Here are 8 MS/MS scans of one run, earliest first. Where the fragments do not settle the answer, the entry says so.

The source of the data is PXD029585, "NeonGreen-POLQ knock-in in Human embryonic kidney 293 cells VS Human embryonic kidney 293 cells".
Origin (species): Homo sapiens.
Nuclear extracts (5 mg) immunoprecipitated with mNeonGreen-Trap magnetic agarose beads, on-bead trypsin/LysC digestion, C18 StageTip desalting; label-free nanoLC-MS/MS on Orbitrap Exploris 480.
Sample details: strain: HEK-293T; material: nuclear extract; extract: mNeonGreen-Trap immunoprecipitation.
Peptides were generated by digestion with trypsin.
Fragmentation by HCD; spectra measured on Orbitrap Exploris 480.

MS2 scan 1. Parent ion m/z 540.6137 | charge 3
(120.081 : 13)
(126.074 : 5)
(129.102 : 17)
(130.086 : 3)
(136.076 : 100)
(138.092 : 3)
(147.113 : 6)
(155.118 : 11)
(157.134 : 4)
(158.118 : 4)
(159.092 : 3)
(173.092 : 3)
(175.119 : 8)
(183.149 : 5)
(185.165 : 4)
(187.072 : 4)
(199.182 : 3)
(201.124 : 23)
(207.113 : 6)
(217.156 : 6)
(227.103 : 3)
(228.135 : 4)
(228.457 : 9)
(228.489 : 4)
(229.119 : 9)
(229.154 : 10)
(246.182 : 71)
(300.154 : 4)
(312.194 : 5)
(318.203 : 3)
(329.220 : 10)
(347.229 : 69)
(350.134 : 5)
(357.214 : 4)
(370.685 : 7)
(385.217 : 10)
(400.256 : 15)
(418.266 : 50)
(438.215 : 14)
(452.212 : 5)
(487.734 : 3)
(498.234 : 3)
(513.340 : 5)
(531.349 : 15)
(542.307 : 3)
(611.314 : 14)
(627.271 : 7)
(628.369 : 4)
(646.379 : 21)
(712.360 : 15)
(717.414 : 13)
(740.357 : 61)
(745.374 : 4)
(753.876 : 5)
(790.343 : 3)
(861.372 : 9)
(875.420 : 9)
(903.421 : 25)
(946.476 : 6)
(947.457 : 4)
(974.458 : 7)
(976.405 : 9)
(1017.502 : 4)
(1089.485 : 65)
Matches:
1) AKM[+15.9949]EEQGLADASLLK: likely
Assigned peaks: y1 +K (147.11), y5 (531.35), y6 +D (646.38), y7 +A (717.41), b7 (790.34), b8 +L (903.42), b8^2+ (452.21), b9 +A (974.46), b9^2+ (487.73), b10 +D (1089.49), y1-H2O (129.10), y1-NH3 (130.09), y5-H2O (513.34), y6-H2O (628.37), internal LAD (300.15)

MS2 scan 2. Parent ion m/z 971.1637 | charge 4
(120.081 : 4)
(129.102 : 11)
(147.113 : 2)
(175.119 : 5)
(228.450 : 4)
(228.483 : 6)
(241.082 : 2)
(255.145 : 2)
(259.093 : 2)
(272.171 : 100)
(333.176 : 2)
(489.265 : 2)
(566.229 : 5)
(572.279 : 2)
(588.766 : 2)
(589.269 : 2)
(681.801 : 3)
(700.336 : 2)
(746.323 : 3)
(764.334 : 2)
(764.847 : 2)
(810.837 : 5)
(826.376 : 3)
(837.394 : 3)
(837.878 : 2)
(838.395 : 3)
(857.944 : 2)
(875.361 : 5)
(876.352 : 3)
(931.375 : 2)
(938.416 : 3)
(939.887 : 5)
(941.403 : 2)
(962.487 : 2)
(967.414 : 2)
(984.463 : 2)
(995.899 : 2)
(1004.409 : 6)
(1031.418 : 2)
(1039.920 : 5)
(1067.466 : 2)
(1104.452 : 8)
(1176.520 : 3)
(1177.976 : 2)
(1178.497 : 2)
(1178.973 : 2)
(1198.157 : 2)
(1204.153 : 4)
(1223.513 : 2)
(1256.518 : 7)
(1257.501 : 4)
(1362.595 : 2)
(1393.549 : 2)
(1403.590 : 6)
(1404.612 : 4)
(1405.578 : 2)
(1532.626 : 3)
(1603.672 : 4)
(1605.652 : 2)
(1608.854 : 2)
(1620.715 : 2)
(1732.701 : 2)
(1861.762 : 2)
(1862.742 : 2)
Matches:
1) KSSVMRENEN[+0.9840]GEEEEEEAEFGEEDLFHQQGDPR: probable
2) KSSVMREN[+0.9840]ENGEEEEEEAEFGEEDLFHQQGDPR: unlikely
Calculated mass: 3880.6242 Da
Assigned peaks for the first candidate: y1 +R (175.12), y2 +P (272.17), y5 +QGD (572.28), y6 +Q (700.34), y7 +H (837.39), y8 +F (984.46), y13^2+ (764.33), y14^2+ +F (837.88), y26^2+ (1532.63), b10 (1176.52), b10^2+ (588.77), b12 +GE (1362.60), b12^2+ (681.80), b13^2+ +E (746.32), b14^2+ +E (810.84), b15^2+ +E (875.36), b16^2+ +E (939.89), b17^2+ +E (1004.41), b18^2+ +A (1039.92), b19^2+ +E (1104.45), b20^2+ +F (1177.98), b31^3+ (1204.15), y2-NH3 (255.15), b14-NH3 (1603.67), b15-NH3 (1732.70), b16-NH3 (1861.76), b16-NH3^2+ (931.38), b17-NH3^2+ (995.90), b18-NH3^2+ (1031.42), internal EE-H2O (241.08), internal EE (259.09), immonium F (120.08), b10^2+ isotope (589.27), y7 isotope (838.40)

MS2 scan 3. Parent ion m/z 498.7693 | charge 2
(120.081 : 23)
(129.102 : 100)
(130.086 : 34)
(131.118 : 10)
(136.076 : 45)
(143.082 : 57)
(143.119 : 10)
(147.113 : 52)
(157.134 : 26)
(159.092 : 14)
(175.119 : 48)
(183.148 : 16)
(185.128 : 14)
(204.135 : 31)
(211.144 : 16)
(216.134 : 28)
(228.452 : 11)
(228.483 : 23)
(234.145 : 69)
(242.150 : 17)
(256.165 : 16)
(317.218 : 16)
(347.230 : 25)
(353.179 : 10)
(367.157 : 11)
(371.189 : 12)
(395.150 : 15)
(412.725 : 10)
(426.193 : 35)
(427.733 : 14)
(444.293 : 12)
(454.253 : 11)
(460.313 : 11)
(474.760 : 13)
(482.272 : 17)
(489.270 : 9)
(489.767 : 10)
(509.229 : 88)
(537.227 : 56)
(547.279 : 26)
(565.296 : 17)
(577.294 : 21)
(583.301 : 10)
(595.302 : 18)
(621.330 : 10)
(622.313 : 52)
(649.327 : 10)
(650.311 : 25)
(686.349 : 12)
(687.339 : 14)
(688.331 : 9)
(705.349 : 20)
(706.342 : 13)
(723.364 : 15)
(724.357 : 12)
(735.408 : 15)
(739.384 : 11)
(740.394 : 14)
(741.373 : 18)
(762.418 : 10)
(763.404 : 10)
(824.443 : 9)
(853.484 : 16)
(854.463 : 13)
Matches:
1) AALQELLSK with an aluminium ion in place of three protons (+23.958 Da) (unlocalised): probable
Assigned peaks: y1 +K (147.11), y2 +S (234.15), y3 +L (347.23), y4 +L (460.31), y6 +QE[+23.9581] (741.37), y6^2+ (371.19), y7 +L (854.46), y7^2+ (427.73), b2 +AA (143.08), b3 +L (256.17), b5 +QE[+23.9581] (537.23), b6 +L (650.31), y1-H2O (129.10), y1-NH3 (130.09), y2-H2O (216.13), y5-H2O (595.30), y6-H2O (723.36), a5 (509.23), a6 (622.31), precursor-H2O^2+ (489.77), internal LQE[+23.9581] (395.15)

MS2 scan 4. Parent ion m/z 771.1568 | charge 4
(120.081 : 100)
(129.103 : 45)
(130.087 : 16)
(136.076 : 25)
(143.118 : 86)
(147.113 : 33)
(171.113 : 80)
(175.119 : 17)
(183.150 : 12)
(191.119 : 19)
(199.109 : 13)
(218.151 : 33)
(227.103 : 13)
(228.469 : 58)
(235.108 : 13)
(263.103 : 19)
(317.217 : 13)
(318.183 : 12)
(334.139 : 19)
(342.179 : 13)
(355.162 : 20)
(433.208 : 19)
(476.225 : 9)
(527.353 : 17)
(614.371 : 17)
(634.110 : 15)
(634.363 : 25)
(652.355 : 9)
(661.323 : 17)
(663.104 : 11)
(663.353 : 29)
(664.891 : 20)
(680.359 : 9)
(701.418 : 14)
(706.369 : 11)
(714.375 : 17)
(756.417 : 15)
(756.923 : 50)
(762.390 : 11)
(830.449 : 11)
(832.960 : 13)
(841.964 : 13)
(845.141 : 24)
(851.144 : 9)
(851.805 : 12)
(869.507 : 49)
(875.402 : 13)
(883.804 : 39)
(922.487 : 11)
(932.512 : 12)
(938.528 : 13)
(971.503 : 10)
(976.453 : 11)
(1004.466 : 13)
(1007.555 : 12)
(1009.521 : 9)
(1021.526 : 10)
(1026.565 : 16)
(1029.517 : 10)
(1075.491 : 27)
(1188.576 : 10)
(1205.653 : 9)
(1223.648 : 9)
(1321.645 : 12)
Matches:
1) VAFDPEQKPLHGVLKTPTSS[+79.9663]PASSPLVAK: probable
Calculated mass: 3080.5948 Da
Assigned peaks: y1 +K (147.11), y2 +A (218.15), y3 +V (317.22), y5 +PL (527.35), y7 +SS (701.42), y9 +PA (869.51), y13 (1321.65), y13^2+ (661.32), y25^3+ (883.80), b2 +VA (171.11), b3 +F (318.18), b4 +D (433.21), y1-H2O (129.10), y1-NH3 (130.09), y10-H3PO4 (938.53), y13-H3PO4 (1223.65), a2 (143.12), internal TP (199.11), internal PE (227.10), internal FD-CO (235.11), internal FD (263.10), internal AFD (334.14), internal PEQ (355.16), immonium F (120.08)

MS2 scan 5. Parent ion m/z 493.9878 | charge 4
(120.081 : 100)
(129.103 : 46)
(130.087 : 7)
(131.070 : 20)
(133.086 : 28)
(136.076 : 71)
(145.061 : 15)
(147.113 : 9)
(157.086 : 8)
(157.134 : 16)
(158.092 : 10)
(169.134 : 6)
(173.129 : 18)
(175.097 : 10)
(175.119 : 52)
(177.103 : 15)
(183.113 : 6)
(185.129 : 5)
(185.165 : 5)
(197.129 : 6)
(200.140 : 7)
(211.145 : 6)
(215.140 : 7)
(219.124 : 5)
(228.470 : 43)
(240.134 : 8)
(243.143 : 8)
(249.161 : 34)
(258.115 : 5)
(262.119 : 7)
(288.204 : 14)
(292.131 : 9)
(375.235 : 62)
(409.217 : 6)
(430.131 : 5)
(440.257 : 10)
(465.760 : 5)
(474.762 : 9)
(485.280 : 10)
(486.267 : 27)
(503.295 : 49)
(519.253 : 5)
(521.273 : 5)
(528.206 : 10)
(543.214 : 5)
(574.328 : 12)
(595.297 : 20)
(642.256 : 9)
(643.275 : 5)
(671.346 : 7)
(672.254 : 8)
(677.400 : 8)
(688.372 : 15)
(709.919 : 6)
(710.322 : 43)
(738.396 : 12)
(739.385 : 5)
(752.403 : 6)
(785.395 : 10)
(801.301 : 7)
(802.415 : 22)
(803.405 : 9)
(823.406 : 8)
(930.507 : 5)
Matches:
1) SGFNLEELEKNNAQSIR with an aluminium ion in place of three protons (+23.958 Da); the site is not settled: probable
Assigned peaks: y1 +R (175.12), y2 +I (288.20), y3 +S (375.24), y4 +Q (503.30), y5 +A (574.33), y6 +N (688.37), y7 +N (802.42), y8 +K (930.51), y8^2+ (465.76), b2 +SG (145.06), b3 +F (292.13), b5 +NL (519.25), b6 +E[+23.9581] (672.25), b7 +E (801.30), y1-NH3 (158.09), y4-H2O (485.28), y4-NH3 (486.27), y4-H2O^2+ (243.14), y6-NH3 (671.35), y7-NH3 (785.40), y9-H2O^2+ (521.27), internal FN (262.12), internal FNLE[+23.9581] (528.21), immonium F (120.08)

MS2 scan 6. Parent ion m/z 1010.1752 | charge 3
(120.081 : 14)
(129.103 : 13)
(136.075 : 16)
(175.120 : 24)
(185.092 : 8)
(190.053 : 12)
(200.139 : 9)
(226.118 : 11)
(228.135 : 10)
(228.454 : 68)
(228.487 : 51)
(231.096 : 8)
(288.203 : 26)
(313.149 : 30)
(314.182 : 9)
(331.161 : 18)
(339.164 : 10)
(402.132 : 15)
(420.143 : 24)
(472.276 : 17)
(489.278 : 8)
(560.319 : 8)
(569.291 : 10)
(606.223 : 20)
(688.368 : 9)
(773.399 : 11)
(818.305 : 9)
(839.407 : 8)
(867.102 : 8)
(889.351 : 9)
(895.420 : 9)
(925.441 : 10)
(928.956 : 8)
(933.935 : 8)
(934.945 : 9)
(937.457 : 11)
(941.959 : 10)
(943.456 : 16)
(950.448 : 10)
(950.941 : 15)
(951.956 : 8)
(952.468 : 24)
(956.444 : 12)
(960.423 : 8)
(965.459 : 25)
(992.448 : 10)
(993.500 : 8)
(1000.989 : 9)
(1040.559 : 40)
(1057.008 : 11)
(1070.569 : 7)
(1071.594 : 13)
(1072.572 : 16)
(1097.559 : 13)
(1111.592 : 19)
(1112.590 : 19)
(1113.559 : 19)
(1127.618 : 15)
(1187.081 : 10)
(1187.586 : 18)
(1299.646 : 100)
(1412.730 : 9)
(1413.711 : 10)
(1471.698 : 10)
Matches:
1) TTQVPQFLYEAGFSSEDSIIGVTEPRR isolated at M+1: probable
Calculated mass: 3026.4985 Da
Assigned peaks: y1 +R (175.12), y14^2+ (773.40), y19^2+ (1057.01), y20^2+ +L (1113.56), y21^2+ +F (1187.08), y23^2+ +PQ (1299.65), b3 +TTQ (331.16), b2-H2O (185.09), b3-H2O (313.15), immonium F (120.08), immonium Y (136.08), y21^2+ isotope (1187.59)

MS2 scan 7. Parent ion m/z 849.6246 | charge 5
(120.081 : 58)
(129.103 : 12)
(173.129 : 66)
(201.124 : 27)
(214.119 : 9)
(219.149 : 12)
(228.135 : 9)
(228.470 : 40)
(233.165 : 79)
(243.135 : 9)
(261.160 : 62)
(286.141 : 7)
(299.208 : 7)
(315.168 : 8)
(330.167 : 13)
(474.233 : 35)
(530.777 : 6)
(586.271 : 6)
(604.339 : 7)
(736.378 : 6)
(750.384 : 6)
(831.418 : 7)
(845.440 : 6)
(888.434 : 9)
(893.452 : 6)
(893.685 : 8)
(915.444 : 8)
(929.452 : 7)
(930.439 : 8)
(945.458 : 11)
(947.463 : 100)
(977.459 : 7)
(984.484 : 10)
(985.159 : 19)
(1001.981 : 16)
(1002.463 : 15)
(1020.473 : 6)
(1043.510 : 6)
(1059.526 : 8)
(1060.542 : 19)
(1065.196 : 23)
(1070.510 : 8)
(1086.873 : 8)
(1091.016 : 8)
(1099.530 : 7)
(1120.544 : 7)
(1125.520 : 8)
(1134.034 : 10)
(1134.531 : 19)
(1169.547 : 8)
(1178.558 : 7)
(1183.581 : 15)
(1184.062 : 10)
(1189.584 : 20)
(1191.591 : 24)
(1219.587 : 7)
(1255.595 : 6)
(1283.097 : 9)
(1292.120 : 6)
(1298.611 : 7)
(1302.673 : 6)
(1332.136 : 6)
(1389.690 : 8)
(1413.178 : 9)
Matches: unknown

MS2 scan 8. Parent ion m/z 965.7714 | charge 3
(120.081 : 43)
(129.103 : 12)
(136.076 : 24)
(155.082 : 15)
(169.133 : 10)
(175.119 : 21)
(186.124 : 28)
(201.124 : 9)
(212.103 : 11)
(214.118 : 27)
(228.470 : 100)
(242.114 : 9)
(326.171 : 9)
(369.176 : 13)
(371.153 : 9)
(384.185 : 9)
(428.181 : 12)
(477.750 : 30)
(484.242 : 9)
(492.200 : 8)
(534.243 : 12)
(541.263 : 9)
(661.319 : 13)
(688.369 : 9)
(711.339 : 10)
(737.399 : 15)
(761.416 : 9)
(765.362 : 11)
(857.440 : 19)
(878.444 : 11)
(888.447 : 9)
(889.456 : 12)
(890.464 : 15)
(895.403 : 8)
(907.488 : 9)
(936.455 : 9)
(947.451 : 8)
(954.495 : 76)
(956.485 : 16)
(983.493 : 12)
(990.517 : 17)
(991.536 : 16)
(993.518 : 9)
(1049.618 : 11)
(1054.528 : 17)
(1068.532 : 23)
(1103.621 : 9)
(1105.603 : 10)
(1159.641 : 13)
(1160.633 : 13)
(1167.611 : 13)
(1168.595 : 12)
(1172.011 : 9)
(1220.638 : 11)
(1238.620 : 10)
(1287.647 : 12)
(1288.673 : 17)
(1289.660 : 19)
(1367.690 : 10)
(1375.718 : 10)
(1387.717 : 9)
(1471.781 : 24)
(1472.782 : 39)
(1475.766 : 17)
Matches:
1) SATELFEAYSMAEM[+15.9949]TFNPPVESSNPK isolated at M+2: unlikely
2) SATELFEAYSM[+15.9949]AEMTFNPPVESSNPK isolated at M+2: unlikely
Assigned peaks for the first candidate: y6 (661.32), y8 +PV (857.44), y9 +P (954.50), y9^2+ (477.75), y10 +N (1068.53), y1-H2O (129.10), y4-H2O^2+ (214.12), b3-H2O (242.11), b5-H2O (484.24), internal PVE (326.17), immonium F (120.08), immonium Y (136.08)